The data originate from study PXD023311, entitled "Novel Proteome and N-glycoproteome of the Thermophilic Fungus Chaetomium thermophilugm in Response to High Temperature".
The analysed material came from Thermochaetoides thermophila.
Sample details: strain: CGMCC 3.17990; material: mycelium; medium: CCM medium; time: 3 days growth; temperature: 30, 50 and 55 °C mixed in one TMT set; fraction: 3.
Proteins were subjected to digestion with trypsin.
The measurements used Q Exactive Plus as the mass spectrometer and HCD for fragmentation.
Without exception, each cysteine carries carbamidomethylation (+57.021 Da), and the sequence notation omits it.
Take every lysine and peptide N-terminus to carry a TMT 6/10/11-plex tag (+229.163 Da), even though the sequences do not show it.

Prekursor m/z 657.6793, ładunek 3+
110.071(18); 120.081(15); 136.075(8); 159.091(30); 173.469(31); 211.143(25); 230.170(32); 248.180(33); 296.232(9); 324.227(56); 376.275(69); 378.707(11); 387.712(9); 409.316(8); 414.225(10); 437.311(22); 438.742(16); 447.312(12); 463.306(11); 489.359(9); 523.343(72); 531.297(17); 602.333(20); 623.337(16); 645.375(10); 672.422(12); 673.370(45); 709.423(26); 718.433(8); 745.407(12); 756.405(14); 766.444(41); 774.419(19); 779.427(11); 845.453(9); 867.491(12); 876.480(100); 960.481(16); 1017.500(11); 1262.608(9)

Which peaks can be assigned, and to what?
376.28 is y1, 523.34 is y2, 709.42 is y3, 766.44 is y4, 867.49 is y5, 531.30 is b3, 602.33 is b4, 673.37 is b5, 774.42 is b6, 845.45 is b7, 960.48 is b8, 1017.50 is b9, 1262.61 is b12, 756.41 is b6-H2O, 645.38 is a5, 120.08 is imm F, 159.09 is imm W, 230.17 is intact tag

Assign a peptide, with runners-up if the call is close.
#1 VSDAATADGSTGWFK (almost certain, 99%)

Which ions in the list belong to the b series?
b3, b4, b5, b6, b7, b8, b9 and b12.